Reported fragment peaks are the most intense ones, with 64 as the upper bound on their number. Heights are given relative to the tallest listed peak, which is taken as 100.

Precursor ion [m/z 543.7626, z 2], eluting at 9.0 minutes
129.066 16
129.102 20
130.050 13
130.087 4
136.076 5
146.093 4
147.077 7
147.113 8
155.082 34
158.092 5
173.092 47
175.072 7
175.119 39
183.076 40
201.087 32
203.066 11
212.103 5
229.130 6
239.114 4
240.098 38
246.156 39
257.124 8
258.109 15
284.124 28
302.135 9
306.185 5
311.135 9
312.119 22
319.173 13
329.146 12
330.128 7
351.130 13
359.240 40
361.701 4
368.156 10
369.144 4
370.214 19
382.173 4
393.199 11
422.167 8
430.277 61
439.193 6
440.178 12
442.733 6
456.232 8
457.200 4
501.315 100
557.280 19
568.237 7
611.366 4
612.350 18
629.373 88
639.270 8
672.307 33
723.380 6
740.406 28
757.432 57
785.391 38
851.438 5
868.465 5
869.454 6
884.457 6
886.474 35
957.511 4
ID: DSVLDTHGSR (prob. 99%)
PTMs: none; Elemental formula: C43H71N15O18; Theoretical neutral mass: 1085.5102 Da; Error: +0.5 ppm; Matched intensity: 19%; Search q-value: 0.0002; Observed mass: 1085.511 Da; Order not fixed by the main ion series: D1-S2, G8-S9
Fragment assignments: [(158.092, "y1-NH3"), (175.072, "a2"), (175.119, "y1"), (203.066, "b2"), (284.124, "b3-H2O"), (302.135, "b3"), (319.173, "y3"), (393.199, "y7^2"), (442.733, "y8^2"), (456.232, "y4"), (557.280, "y5"), (672.307, "y6"), (785.391, "y7"), (884.457, "y8")]
Apparently also in the isolation window: EAEQQAALAR, 2+, precursor 543.78. Ions: b2 201.087, y2 246.156, b3 330.128, y3 359.240, y4 430.277, y5 501.315, y6 629.373, y7 757.432, y8 886.474, y9 957.511

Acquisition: Sample conditions: strain: H9c2. Proteolysis was carried out with trypsin. The data were collected using HCD fragmentation.